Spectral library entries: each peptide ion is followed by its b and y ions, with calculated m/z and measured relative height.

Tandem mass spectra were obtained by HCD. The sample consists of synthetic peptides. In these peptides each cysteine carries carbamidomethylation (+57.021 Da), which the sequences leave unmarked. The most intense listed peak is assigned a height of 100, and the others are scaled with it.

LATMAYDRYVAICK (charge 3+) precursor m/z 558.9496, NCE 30
BEGIN PEAKS
m/z 147.113 intensity 13 ann y_1
m/z 185.128 intensity 42 ann b_2
m/z 286.176 intensity 15 ann b_3
m/z 307.143 intensity 31 ann y_2
m/z 420.228 intensity 6 ann y_3
m/z 455.252 intensity 3 ann y_7^2
m/z 491.265 intensity 12 ann y_4
m/z 512.766 intensity 6 ann y_8^2
m/z 590.333 intensity 4 ann y_5
m/z 594.298 intensity 21 ann y_9^2
m/z 628.311 intensity 2 ann b_11^2
m/z 629.816 intensity 58 ann y_10^2
m/z 695.336 intensity 35 ann y_11^2
m/z 745.860 intensity 100 ann y_12^2
m/z 753.396 intensity 4 ann y_6
m/z 781.379 intensity 46 ann y_13^2
m/z 1184.577 intensity 7 ann b_10
m/z 1255.614 intensity 4 ann b_11
m/z 1258.625 intensity 2 ann y_10
END PEAKS

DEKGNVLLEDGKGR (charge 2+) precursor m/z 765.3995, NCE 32
BEGIN PEAKS
m/z 175.119 intensity 9 ann y_1
m/z 232.140 intensity 13 ann y_2
m/z 245.077 intensity 6 ann b_2
m/z 360.235 intensity 2 ann y_3
m/z 373.172 intensity 6 ann b_3
m/z 417.257 intensity 66 ann y_4
m/z 430.193 intensity 15 ann b_4
m/z 444.251 intensity 1 ann y_8^2
m/z 493.785 intensity 1 ann y_9^2
m/z 532.284 intensity 25 ann y_5
m/z 544.236 intensity 15 ann b_5
m/z 550.807 intensity 1 ann y_10^2
m/z 579.317 intensity 8 ann y_11^2
m/z 643.365 intensity 68 ann y_12^2
m/z 661.326 intensity 39 ann y_6
m/z 707.886 intensity 35 ann y_13^2
m/z 756.389 intensity 31 ann b_7
m/z 774.410 intensity 69 ann y_7
m/z 869.473 intensity 10 ann b_8
m/z 887.495 intensity 100 ann y_8
m/z 986.563 intensity 29 ann y_9
m/z 998.515 intensity 3 ann b_9
m/z 1100.606 intensity 24 ann y_10
m/z 1113.542 intensity 7 ann b_10
m/z 1157.627 intensity 84 ann y_11
m/z 1285.722 intensity 5 ann y_12
m/z 1298.659 intensity 2 ann b_12
END PEAKS

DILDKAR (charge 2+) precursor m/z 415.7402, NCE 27
BEGIN PEAKS
m/z 175.119 intensity 4 ann y_1
m/z 229.118 intensity 30 ann b_2
m/z 245.143 intensity 1 ann y_4^2
m/z 246.156 intensity 5 ann y_2
m/z 301.685 intensity 39 ann y_5^2
m/z 342.202 intensity 2 ann b_3
m/z 358.227 intensity 14 ann y_6^2
m/z 374.251 intensity 23 ann y_3
m/z 457.229 intensity 1 ann b_4
m/z 489.278 intensity 49 ann y_4
m/z 602.362 intensity 100 ann y_5
m/z 656.361 intensity 1 ann b_6
m/z 715.446 intensity 1 ann y_6
END PEAKS

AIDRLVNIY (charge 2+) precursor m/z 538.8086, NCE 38
BEGIN PEAKS
m/z 182.081 intensity 40 ann y_1
m/z 185.128 intensity 6 ann b_2
m/z 228.632 intensity 1 ann b_4^2
m/z 285.174 intensity 1 ann b_5^2
m/z 295.165 intensity 7 ann y_2
m/z 300.155 intensity 1 ann b_3
m/z 334.708 intensity 1 ann b_6^2
m/z 391.730 intensity 1 ann b_7^2
m/z 409.208 intensity 1 ann y_3
m/z 448.272 intensity 1 ann b_8^2
m/z 456.257 intensity 18 ann b_4
m/z 569.341 intensity 15 ann b_5
m/z 668.409 intensity 25 ann b_6
m/z 777.462 intensity 2 ann y_6
m/z 782.452 intensity 100 ann b_7
m/z 892.489 intensity 7 ann y_7
m/z 895.536 intensity 5 ann b_8
m/z 1005.573 intensity 1 ann y_8
END PEAKS

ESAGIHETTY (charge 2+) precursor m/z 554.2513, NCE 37
BEGIN PEAKS
m/z 182.081 intensity 100 ann y_1
m/z 217.082 intensity 8 ann b_2
m/z 283.129 intensity 21 ann y_2
m/z 288.119 intensity 1 ann b_3
m/z 298.145 intensity 1 ann b_6^2
m/z 345.140 intensity 4 ann b_4
m/z 382.185 intensity 1 ann y_6^2
m/z 458.225 intensity 2 ann b_5
m/z 513.219 intensity 1 ann y_4
m/z 595.283 intensity 16 ann b_6
m/z 650.278 intensity 12 ann y_5
m/z 724.326 intensity 8 ann b_7
m/z 820.384 intensity 4 ann y_7
m/z 825.374 intensity 4 ann b_8
m/z 891.421 intensity 5 ann y_8
m/z 926.421 intensity 1 ann b_9
m/z 978.453 intensity 2 ann y_9
END PEAKS

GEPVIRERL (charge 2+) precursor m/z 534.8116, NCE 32
BEGIN PEAKS
m/z 132.102 intensity 1 ann y_1
m/z 187.071 intensity 9 ann b_2
m/z 284.124 intensity 3 ann b_3
m/z 287.177 intensity 1 ann y_4^2
m/z 288.203 intensity 7 ann y_2
m/z 343.719 intensity 1 ann y_5^2
m/z 383.193 intensity 2 ann b_4
m/z 393.253 intensity 1 ann y_6^2
m/z 417.246 intensity 3 ann y_3
m/z 441.780 intensity 100 ann y_7^2
m/z 469.264 intensity 10 ann b_8^2
m/z 496.277 intensity 1 ann b_5
m/z 506.301 intensity 2 ann y_8^2
m/z 573.347 intensity 2 ann y_4
m/z 652.378 intensity 2 ann b_6
m/z 686.431 intensity 1 ann y_5
m/z 781.420 intensity 6 ann b_7
m/z 785.499 intensity 1 ann y_6
m/z 882.552 intensity 4 ann y_7
END PEAKS

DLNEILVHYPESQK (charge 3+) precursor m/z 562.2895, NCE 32
BEGIN PEAKS
m/z 138.089 intensity 4 ann y_2^2
m/z 147.113 intensity 34 ann y_1
m/z 229.118 intensity 50 ann b_2
m/z 275.171 intensity 5 ann y_2
m/z 294.653 intensity 4 ann y_5^2
m/z 343.161 intensity 13 ann b_3
m/z 362.203 intensity 24 ann y_3
m/z 376.185 intensity 2 ann y_6^2
m/z 444.714 intensity 55 ann y_7^2
m/z 472.204 intensity 11 ann b_4
m/z 491.246 intensity 5 ann y_4
m/z 494.248 intensity 30 ann y_8^2
m/z 550.790 intensity 46 ann y_9^2
m/z 588.299 intensity 100 ann y_5
m/z 607.332 intensity 48 ann y_10^2
m/z 671.854 intensity 21 ann y_11^2
m/z 728.875 intensity 87 ann y_12^2
m/z 751.362 intensity 61 ann y_6
m/z 888.421 intensity 67 ann y_7
m/z 987.489 intensity 33 ann y_8
m/z 1100.573 intensity 28 ann y_9
m/z 1213.658 intensity 7 ann y_10
END PEAKS